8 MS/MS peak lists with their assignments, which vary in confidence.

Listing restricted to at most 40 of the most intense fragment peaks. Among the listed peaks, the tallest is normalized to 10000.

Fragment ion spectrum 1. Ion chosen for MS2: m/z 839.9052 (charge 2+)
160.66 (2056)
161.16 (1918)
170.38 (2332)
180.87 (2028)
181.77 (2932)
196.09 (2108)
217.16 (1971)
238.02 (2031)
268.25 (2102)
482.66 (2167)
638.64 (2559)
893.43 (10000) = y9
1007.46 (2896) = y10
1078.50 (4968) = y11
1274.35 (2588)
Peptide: STGNLQANPSGGTSPYK (confidence 60%) / none of these (confidence 40%)

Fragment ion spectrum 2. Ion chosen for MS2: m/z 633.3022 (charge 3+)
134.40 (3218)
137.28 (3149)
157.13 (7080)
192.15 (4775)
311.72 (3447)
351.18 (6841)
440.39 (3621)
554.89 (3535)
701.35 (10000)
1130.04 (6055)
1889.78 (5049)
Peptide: none found

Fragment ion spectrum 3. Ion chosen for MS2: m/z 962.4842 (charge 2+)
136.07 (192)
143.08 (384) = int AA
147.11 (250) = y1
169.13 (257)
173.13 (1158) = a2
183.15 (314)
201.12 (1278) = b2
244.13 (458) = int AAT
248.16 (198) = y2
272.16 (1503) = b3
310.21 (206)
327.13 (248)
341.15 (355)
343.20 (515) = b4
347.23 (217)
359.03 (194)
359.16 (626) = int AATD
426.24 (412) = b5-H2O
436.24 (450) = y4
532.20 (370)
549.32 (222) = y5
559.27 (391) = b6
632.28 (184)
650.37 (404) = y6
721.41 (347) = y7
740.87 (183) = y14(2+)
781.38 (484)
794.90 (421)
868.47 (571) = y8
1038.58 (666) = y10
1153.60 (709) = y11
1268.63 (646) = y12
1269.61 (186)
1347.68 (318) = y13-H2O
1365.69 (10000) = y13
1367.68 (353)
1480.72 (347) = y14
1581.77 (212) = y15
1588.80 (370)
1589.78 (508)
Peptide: TVAATDPN(+0.98)DGIFATISTTK (confidence 99%)

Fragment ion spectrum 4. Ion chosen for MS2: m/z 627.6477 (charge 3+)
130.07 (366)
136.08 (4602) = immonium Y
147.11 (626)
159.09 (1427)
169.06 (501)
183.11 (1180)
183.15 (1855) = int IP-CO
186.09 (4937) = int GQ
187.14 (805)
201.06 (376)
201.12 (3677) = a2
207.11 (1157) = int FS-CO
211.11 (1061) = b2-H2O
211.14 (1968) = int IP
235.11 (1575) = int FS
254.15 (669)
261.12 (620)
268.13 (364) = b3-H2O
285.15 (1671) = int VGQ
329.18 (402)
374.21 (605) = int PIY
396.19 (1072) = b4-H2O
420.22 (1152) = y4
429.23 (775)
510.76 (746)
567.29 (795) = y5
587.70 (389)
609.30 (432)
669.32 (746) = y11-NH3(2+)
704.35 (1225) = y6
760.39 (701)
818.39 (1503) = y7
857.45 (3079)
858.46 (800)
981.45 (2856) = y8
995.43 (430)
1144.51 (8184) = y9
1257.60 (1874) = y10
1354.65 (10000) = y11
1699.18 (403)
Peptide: EVGQIPIYYNHFSTGR (confidence 99%)

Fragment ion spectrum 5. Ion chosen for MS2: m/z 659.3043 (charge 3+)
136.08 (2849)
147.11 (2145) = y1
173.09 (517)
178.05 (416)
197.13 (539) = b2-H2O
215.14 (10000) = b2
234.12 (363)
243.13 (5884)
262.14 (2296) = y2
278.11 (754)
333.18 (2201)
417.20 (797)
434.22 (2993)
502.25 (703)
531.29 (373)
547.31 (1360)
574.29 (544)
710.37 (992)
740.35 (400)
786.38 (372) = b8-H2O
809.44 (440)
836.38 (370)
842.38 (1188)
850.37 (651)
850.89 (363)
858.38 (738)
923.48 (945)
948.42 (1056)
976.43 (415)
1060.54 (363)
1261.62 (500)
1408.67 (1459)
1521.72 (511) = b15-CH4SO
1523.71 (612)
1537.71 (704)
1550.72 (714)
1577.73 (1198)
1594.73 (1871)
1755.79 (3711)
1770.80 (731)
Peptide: TLEGM(+15.99)GAKFGVN(+0.98)FSEEDK (confidence 35%) / none of these (confidence 65%)

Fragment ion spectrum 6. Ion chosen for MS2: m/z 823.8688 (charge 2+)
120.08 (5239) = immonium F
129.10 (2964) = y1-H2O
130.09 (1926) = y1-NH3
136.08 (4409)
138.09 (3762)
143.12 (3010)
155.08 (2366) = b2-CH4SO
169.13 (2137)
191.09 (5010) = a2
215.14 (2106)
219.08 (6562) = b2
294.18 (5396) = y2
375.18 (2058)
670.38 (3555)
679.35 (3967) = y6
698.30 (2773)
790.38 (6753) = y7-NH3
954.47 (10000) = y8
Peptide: M(+15.99)ASNC(+57.02)IFQGNDVFK (confidence 90%)

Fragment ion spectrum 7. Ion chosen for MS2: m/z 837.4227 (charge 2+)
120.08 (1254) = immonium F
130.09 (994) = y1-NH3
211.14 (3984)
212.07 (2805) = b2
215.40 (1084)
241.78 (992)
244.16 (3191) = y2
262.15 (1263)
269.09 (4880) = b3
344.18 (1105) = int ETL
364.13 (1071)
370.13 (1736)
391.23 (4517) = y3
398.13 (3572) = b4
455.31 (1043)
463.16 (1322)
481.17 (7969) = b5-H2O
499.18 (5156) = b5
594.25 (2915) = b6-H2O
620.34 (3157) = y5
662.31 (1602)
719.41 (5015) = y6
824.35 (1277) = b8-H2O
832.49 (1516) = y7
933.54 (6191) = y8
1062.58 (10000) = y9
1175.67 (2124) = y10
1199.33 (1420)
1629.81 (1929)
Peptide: N(-17.03)NGETLETIVTQFPK (confidence 35%) / NN(-17.03)GETLETIVTQFPK (confidence 35%) / none of these (confidence 30%)
Positional isomers that this scan does not fully resolve.

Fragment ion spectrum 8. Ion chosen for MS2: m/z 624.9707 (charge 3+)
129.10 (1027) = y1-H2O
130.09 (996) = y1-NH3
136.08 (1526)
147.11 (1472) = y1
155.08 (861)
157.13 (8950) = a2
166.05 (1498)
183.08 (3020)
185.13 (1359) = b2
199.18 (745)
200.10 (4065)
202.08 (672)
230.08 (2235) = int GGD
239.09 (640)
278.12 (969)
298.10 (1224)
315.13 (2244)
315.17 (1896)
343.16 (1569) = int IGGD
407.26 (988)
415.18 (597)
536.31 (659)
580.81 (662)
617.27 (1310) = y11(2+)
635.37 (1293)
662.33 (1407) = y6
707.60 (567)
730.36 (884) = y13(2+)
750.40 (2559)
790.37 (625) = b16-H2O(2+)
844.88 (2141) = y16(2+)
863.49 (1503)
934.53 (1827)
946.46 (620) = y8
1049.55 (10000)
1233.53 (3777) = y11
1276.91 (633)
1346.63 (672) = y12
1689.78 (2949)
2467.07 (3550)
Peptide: AIGGDLIGDDHFGLESEK (confidence 90%)

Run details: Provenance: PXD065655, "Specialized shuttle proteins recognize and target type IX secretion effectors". Derived from Flavobacterium johnsoniae. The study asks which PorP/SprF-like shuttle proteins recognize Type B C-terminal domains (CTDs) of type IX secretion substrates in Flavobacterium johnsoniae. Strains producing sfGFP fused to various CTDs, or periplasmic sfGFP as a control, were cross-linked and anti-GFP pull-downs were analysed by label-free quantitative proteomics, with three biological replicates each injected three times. The enzyme used for digestion was trypsin. Instrument of acquisition: Q Exactive Plus. The peak lists were processed by MaxQuant, which moves fragments of known charge to their 1+ m/z.